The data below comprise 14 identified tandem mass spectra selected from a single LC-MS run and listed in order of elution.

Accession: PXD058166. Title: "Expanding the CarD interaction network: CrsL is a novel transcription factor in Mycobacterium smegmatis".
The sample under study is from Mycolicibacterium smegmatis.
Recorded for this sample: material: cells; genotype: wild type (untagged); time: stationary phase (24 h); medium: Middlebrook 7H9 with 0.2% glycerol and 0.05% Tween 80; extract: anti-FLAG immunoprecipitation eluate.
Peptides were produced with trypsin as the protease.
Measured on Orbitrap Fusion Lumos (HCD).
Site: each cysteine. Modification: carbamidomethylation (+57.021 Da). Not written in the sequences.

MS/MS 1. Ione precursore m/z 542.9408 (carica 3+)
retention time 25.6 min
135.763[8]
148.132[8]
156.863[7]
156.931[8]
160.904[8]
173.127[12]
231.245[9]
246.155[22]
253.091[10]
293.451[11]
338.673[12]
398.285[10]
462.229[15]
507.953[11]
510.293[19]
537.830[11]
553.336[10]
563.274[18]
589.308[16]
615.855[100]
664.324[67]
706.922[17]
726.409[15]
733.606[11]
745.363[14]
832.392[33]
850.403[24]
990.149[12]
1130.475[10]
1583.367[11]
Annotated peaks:
| m/z | ion |
|---|---|
| 246.155 | y(2) +AR |
| 462.229 | y(4) +TD |
| 563.274 | y(5) +T |
| 664.324 | y(6) +T |
| 589.308 | b(5) |
| 338.673 | b(6)(2+) +S |
| 850.403 | b(8) +SS |
| 745.363 | b(7)-H2O |
| 832.392 | b(8)-H2O |
Plausible peptides:
* RFDVASSSITTTDAR [99%]

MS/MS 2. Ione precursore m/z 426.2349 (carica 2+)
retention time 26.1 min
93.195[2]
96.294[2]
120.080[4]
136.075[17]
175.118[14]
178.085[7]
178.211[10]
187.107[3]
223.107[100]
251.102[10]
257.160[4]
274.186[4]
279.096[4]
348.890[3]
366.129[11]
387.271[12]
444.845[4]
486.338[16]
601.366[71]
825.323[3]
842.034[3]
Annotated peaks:
| m/z | ion |
|---|---|
| 175.118 | y(1) +R |
| 274.186 | y(2) +V |
| 387.271 | y(3) +I |
| 486.338 | y(4) +V |
| 601.366 | y(5) +D |
| 251.102 | b(2) +SY |
| 366.129 | b(3) +D |
| 257.160 | y(2)-NH3 |
| 223.107 | a(2) |
| 279.096 | int. YD |
| 136.075 | imm Y |
Plausible peptides:
* SYDVIVR [99%]

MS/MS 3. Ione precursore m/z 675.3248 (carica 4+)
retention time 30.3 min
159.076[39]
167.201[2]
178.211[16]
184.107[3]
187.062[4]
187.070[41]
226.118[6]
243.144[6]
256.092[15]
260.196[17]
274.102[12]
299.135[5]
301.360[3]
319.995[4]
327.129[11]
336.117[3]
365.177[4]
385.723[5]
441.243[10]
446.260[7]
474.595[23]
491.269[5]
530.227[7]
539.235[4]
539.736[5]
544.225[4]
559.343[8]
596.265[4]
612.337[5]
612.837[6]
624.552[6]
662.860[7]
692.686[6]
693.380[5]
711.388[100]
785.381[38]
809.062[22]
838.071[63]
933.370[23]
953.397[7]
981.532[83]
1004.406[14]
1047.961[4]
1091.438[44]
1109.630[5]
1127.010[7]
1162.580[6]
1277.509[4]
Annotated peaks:
| m/z | ion |
|---|---|
| 260.196 | y(2) +IK |
| 446.260 | y(4) +GE |
| 559.343 | y(5) +L |
| 385.723 | y(7)(2+) +PN |
| 981.532 | y(9) +PN |
| 491.269 | y(9)(2+) |
| 1109.630 | y(10) +K |
| 612.337 | y(11)(2+) +N |
| 662.860 | y(12)(2+) +T |
| 711.388 | y(13)(2+) +P |
| 474.595 | y(13)(3+) |
| 692.686 | y(18)(3+) |
| 785.381 | y(20)(3+) +YD |
| 809.062 | y(21)(3+) +A |
| 838.071 | y(22)(3+) +S |
| 187.070 | b(2) +GE |
| 274.102 | b(3) +S |
| 1277.509 | b(11) |
| 1127.010 | b(20)(2+) |
| 256.092 | b(3)-H2O |
| 327.129 | b(4)-H2O |
| 544.225 | b(9)-H2O(2+) |
| 159.076 | a(2) |
| 243.144 | int. NK |
| 336.117 | int. YGD |
| 441.243 | int. PTNK |
| 612.837 | y(11)(2+) M+1 |
Plausible peptides:
* GESAYDRYYGDPTNKPNPNLGEIK [99%]

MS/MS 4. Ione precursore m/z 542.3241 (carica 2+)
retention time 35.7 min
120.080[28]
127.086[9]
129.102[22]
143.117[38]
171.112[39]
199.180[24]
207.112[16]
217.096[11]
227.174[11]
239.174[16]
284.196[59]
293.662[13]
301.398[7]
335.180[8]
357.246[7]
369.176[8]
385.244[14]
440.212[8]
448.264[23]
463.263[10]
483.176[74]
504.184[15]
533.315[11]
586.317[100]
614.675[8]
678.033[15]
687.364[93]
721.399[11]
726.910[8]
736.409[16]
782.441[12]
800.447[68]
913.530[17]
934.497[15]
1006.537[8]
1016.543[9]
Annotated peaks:
| m/z | ion |
|---|---|
| 586.317 | y(6) |
| 293.662 | y(6)(2+) |
| 687.364 | y(7) +T |
| 800.447 | y(8) +L |
| 913.530 | y(9) +L |
| 171.112 | b(2) +GL |
| 284.196 | b(3) +L |
| 129.102 | y(1)-H2O |
| 335.180 | y(7)-H2O(2+) |
| 782.441 | y(8)-H2O |
| 448.264 | y(9)-H2O(2+) |
| 143.117 | a(2) |
| 533.315 | p-H2O(2+) |
| 199.180 | int. LL-CO |
| 227.174 | int. LL |
| 369.176 | int. PAEA |
| 440.212 | int. PAEAA |
Plausible peptides:
* GLLLTPAEAAK [90%]

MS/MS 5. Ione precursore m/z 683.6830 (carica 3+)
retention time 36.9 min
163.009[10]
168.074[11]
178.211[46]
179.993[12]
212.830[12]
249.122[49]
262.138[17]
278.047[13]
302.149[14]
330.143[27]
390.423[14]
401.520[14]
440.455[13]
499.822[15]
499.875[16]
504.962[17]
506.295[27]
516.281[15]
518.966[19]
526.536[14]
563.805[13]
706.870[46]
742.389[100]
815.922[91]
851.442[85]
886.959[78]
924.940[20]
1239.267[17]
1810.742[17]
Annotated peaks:
| m/z | ion |
|---|---|
| 506.295 | y(8)(2+) |
| 563.805 | y(9)(2+) +D |
| 706.870 | y(12)(2+) +TNA |
| 742.389 | y(13)(2+) +A |
| 815.922 | y(14)(2+) +F |
| 851.442 | y(15)(2+) +A |
| 886.959 | y(16)(2+) +A |
| 330.143 | b(3)-H2O |
| 249.122 | a(2) |
Plausible peptides:
* EFAAFATNADRPVAHYLR [90%]

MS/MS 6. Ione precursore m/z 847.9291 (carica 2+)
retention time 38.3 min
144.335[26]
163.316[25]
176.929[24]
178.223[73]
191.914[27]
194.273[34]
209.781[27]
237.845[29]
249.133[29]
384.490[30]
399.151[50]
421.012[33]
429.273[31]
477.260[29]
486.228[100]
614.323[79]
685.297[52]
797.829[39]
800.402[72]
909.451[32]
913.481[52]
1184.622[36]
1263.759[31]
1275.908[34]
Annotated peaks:
| m/z | ion |
|---|---|
| 486.228 | y(5) |
| 614.323 | y(6) +K |
| 800.402 | y(7) +W |
| 913.481 | y(8) +L |
| 399.151 | int. PEGD |
Plausible peptides:
* VANPEGDVLWKPGANQ [90%]

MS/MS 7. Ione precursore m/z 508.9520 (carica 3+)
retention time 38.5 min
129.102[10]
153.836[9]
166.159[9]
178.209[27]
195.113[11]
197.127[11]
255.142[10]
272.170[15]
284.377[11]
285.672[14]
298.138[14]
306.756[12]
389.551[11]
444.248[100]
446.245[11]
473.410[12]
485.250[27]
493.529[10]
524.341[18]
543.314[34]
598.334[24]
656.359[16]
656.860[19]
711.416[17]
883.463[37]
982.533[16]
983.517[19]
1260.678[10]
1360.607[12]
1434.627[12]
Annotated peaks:
| m/z | ion |
|---|---|
| 444.248 | y(4) |
| 543.314 | y(5) +V |
| 485.250 | b(4) |
| 598.334 | b(5) +I |
| 711.416 | b(6) +I |
| 883.463 | b(8) +GD |
| 982.533 | b(9) +V |
| 129.102 | y(1)-H2O |
| 197.127 | int. VP |
| 298.138 | int. PAE |
Plausible peptides:
* YLHAIIGDVVPAEK [90%]

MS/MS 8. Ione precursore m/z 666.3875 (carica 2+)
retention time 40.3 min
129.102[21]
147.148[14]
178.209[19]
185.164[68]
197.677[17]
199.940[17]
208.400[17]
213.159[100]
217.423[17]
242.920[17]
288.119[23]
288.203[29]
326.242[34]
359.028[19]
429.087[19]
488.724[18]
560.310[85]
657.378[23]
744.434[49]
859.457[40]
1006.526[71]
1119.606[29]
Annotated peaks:
| m/z | ion |
|---|---|
| 744.434 | y(7) |
| 859.457 | y(8) +D |
| 1006.526 | y(9) +F |
| 1119.606 | y(10) +L |
| 560.310 | y(10)(2+) |
| 213.159 | b(2) +VL |
| 326.242 | b(3) +L |
| 129.102 | y(1)-H2O |
| 185.164 | a(2) |
| 657.378 | p-H2O(2+) |
Plausible peptides:
* VLLFDGGDRVLK [90%]

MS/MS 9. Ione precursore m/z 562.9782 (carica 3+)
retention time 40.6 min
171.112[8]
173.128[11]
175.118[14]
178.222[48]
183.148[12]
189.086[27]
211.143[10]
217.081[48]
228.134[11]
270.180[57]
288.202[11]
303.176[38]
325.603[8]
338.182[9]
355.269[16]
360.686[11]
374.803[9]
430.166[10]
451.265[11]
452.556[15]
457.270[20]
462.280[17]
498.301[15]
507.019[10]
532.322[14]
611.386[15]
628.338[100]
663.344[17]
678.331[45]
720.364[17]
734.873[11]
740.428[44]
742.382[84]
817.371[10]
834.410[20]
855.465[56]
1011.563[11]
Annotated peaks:
| m/z | ion |
|---|---|
| 175.118 | y(1) +R |
| 338.182 | y(2) +Y |
| 451.265 | y(3) +I |
| 663.344 | y(5) +PD |
| 720.364 | y(6) +G |
| 360.686 | y(6)(2+) |
| 834.410 | y(7) +N |
| 498.301 | b(4) |
| 611.386 | b(5) +I |
| 740.428 | b(6) +E |
Plausible peptides:
* VREIIELNGPDIYR [99%]
Probably co-isolated: LGVINPLDQR [z=2] - b(2) 171.112, b(3) 270.180, y(2) 303.176, y(5) 628.338, y(6) 742.382, y(7) 855.465

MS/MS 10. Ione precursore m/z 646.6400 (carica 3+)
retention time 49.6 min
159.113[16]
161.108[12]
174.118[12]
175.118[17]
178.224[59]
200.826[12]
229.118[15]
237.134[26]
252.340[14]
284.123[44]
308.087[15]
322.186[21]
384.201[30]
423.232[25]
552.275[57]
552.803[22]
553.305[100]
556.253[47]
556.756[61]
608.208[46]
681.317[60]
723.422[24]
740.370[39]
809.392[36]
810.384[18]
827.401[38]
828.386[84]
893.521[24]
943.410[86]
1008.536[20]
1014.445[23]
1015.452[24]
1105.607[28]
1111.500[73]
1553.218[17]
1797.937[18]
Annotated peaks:
| m/z | ion |
|---|---|
| 175.118 | y(1) +R |
| 322.186 | y(2) +F |
| 423.232 | y(3) +T |
| 552.275 | y(4) +E |
| 681.317 | y(5) +E |
| 828.386 | y(6) +F |
| 943.410 | y(7) +D |
| 1014.445 | y(8) +A |
| 1111.500 | y(9) +P |
| 556.253 | y(9)(2+) |
| 237.134 | b(2) +VH |
| 384.201 | b(3) +F |
| 740.370 | b(6) +LDQ |
| 827.401 | b(7) +S |
| 809.392 | b(7)-H2O |
| 229.118 | int. LD |
| 284.123 | int. PAD |
| 556.756 | y(9)(2+) M+1 |
| 1015.452 | y(8) M+1 |
Plausible peptides:
* VHFLDQSPADFEETFR [99%]

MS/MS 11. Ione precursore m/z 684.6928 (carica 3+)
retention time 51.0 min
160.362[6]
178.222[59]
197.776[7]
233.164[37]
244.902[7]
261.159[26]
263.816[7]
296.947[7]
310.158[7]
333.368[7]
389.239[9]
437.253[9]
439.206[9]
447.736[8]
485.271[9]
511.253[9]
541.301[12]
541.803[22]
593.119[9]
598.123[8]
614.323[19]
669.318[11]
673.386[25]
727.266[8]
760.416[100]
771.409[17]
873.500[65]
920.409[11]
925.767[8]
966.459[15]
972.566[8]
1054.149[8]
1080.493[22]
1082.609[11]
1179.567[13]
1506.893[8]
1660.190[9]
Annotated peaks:
| m/z | ion |
|---|---|
| 389.239 | y(3) +LEK |
| 673.386 | y(6) +GQV |
| 760.416 | y(7) +S |
| 873.500 | y(8) +I |
| 437.253 | y(8)(2+) |
| 972.566 | y(9) +V |
| 771.409 | y(15)(2+) |
| 261.159 | b(2) +IF |
| 511.253 | b(4) +YS |
| 966.459 | b(9) |
| 1080.493 | b(10) +N |
| 1179.567 | b(11) +V |
| 233.164 | a(2) |
Plausible peptides:
* IFYSPETGANVISGQVLEK [90%]

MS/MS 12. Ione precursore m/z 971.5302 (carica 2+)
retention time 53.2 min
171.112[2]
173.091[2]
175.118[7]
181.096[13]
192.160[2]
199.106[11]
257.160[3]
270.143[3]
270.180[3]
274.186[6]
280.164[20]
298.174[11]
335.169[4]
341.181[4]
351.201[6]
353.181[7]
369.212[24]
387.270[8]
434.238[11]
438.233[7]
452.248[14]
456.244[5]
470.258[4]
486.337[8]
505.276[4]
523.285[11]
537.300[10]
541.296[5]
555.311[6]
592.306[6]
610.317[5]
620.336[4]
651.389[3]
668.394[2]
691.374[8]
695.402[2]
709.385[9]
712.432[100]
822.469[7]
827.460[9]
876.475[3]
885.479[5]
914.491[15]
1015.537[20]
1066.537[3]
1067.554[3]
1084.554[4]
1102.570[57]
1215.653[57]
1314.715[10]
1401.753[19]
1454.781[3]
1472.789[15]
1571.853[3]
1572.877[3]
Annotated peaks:
| m/z | ion |
|---|---|
| 175.118 | y(1) +R |
| 274.186 | y(2) +V |
| 387.270 | y(3) +I |
| 486.337 | y(4) +V |
| 712.432 | y(6) +PE |
| 827.460 | y(7) +D |
| 914.491 | y(8) +S |
| 1015.537 | y(9) +T |
| 1102.570 | y(10) +S |
| 1215.653 | y(11) +L |
| 1314.715 | y(12) +V |
| 1401.753 | y(13) +S |
| 1472.789 | y(14) +A |
| 1571.853 | y(15) +V |
| 885.479 | y(17)(2+) +PT |
| 173.091 | b(2) +TA |
| 270.143 | b(3) +P |
| 470.258 | b(5) +TV |
| 541.296 | b(6) +A |
| 257.160 | y(2)-NH3 |
| 695.402 | y(6)-NH3 |
| 1084.554 | y(10)-H2O |
| 1454.781 | y(14)-H2O |
| 876.475 | y(17)-H2O(2+) |
| 353.181 | b(4)-H2O |
| 452.248 | b(5)-H2O |
| 523.285 | b(6)-H2O |
| 610.317 | b(7)-H2O |
| 709.385 | b(8)-H2O |
| 822.469 | b(9)-H2O |
| 171.112 | int. VA |
| 181.096 | int. PT-H2O |
| 199.106 | int. PT |
| 280.164 | int. PTV-H2O |
| 298.174 | int. PTV |
| 369.212 | int. APTV |
| 456.244 | int. PTVAS |
| 555.311 | int. PTVASV |
Plausible peptides:
* TAPTVASVLSTSDPEVIVR [99%]

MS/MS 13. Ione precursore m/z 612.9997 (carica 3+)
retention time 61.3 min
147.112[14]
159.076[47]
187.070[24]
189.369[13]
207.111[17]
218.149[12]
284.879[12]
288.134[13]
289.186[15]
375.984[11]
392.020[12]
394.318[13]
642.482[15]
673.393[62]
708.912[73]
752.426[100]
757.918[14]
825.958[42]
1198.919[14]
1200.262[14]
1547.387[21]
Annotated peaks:
| m/z | ion |
|---|---|
| 147.112 | y(1) +K |
| 218.149 | y(2) +A |
| 289.186 | y(3) +A |
| 673.393 | y(12)(2+) |
| 708.912 | y(13)(2+) +A |
| 752.426 | y(14)(2+) +S |
| 825.958 | y(15)(2+) +F |
| 187.070 | b(2) +DA |
| 159.076 | a(2) |
Plausible peptides:
* DAFSAYETALRPLIAAK [90%]

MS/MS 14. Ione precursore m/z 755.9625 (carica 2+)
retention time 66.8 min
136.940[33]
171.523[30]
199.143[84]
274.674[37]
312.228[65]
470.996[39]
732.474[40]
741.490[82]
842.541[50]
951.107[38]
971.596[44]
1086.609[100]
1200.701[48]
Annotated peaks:
| m/z | ion |
|---|---|
| 741.490 | y(7) |
| 842.541 | y(8) +T |
| 971.596 | y(9) +E |
| 1086.609 | y(10) +D |
| 199.143 | b(2) +VV |
| 312.228 | b(3) +L |
Plausible peptides:
* VVLLDETGAVLLLR [90%]